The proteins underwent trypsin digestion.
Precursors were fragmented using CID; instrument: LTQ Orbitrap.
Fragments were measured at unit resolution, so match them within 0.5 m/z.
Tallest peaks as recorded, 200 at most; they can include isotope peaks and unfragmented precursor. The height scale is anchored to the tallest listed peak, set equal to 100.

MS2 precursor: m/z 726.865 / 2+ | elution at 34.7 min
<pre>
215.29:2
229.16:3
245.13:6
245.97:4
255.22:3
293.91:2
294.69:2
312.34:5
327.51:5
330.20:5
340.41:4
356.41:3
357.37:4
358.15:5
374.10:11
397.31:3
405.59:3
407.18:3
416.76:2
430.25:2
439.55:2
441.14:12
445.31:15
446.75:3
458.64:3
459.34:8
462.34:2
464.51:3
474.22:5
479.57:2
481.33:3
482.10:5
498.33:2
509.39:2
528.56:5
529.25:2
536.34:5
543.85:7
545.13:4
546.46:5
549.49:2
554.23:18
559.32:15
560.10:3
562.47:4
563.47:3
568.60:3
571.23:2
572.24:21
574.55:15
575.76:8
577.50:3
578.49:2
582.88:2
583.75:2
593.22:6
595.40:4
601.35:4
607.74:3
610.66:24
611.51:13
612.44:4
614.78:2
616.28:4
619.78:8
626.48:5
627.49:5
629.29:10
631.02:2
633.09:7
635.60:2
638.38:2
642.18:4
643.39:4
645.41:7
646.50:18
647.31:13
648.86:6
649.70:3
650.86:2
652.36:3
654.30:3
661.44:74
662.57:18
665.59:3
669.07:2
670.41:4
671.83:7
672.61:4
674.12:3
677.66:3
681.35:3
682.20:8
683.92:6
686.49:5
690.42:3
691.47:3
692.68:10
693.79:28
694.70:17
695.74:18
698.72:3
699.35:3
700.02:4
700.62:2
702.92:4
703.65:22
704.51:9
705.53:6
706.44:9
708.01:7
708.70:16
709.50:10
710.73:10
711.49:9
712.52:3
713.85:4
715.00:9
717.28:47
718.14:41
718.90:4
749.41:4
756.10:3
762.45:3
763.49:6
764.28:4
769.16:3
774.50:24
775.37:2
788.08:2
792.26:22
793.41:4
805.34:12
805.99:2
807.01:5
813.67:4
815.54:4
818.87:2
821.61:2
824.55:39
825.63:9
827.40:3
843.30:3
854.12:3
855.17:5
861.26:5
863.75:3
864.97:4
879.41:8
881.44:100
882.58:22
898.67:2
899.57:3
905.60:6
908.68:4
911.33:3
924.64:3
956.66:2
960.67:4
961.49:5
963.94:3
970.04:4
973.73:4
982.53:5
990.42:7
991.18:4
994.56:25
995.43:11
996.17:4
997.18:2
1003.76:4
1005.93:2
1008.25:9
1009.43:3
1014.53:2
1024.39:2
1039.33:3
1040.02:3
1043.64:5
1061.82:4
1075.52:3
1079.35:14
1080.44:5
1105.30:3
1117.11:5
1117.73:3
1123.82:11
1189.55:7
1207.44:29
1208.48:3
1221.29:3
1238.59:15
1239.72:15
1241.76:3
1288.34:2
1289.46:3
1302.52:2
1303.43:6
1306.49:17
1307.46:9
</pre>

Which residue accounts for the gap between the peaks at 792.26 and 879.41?
The step is 87.15; serine (S) has residue mass 87.03 and matches it.

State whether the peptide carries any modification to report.
No, none.

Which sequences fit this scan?
TLDELGYSEAQVK - secure

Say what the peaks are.
- 881.44: y8
- 661.44: y6
- 824.55: y7
- 1207.44: b11
- 994.56: y9
- 774.50: b7-H2O
- 882.58: y8 13C
- 792.26: b7
- 572.24: b5
- 662.57: y6 13C
- 554.23: b5-H2O
- 1306.49: b12
- 445.31: y4
- 574.55: y5
- 1238.59: y11
- 1079.35: b10
- 441.14: b4-H2O or y8(2+)
- 374.10: y3
- 1123.82: y10
- 995.43: y9 13C
- 629.29: b6
- 1307.46: b12 13C
- 825.63: y7 13C
- 879.41: b8
- 459.34: b4
- 619.78: y11(2+)
- 1189.55: b11-H2O
- 330.20: b3
- 1080.44: b10 13C
- 793.41: b7 13C
- 1208.48: b11 13C
- 775.37: b7-H2O 13C

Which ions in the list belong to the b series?
b3, b4, b5, b6, b7, b8, b10, b11 and b12.